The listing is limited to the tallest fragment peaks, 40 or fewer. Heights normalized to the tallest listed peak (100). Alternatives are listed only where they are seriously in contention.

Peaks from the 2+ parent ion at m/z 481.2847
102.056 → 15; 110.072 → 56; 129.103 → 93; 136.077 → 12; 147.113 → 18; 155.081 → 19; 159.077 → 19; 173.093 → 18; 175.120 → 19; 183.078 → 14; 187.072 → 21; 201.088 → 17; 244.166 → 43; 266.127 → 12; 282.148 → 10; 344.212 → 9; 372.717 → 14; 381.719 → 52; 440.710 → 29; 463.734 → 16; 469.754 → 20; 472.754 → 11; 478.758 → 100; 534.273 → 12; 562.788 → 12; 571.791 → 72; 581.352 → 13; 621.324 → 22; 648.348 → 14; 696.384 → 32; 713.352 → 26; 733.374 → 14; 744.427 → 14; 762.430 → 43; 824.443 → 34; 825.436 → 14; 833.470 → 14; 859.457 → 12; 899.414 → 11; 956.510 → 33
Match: KAPQFSKR
Chance of being right: 90%
Modifications: none
Elemental formula: C43H72N14O11
Explained intensity: 17%
Taxon: Acididesulfobacillus acetoxydans
Observed mass: 960.555 Da
Order not fixed by the main ion series: P3-K7
What each peak is: y1 +R at 175.120, y6 at 762.430, y6++ at 381.719, y7 +A at 833.470, y5-NH3 at 648.348, y6-H2O at 744.427, y6-H2O++ at 372.717

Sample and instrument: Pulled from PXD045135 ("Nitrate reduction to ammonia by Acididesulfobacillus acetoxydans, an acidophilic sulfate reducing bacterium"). In terms of species, the sample is from Acididesulfobacillus acetoxydans. Sample conditions: strain: DSM 29876; material: cells; medium: anoxic basal medium with glycerol and yeast extract; time: mid-exponential phase; treatment: sulfate as electron acceptor (20 mM sulfate). Enzyme used for proteolysis: trypsin. The mass spectrometer used was Orbitrap Exploris 480, with HCD as the fragmentation method.